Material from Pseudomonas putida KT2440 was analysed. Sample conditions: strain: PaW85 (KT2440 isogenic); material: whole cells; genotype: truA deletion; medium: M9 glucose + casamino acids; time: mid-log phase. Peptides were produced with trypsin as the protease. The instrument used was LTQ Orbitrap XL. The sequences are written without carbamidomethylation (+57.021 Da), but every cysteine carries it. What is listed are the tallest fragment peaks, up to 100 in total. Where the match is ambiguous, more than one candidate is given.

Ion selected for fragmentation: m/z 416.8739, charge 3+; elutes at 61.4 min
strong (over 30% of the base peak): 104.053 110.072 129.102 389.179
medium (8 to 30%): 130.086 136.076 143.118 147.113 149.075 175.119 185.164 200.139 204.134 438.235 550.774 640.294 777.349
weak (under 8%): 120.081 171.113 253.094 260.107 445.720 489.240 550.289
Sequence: MQVIHSDYAGK
Confidence: 99%
Modified residues: none
Monoisotopic mass: 1247.5969 Da
Mass error: +2.4 ppm
Share of listed intensity explained: 78%
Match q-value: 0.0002
Source protein: Sodium-cystine symporter (tcyP, Q88CP9)
Taxon: Pseudomonas putida
Neutral mass: 1247.600 Da
Fragment ions:
imm M 104.05
imm H 110.07
y1-18 129.10
y1-17 130.09
imm Y 136.08
y1 147.11
y2 204.13
b2 260.11
y7^2 389.18
y4 438.24
y8^2 445.72
y10-17^2 550.77
y6 640.29
y7 777.35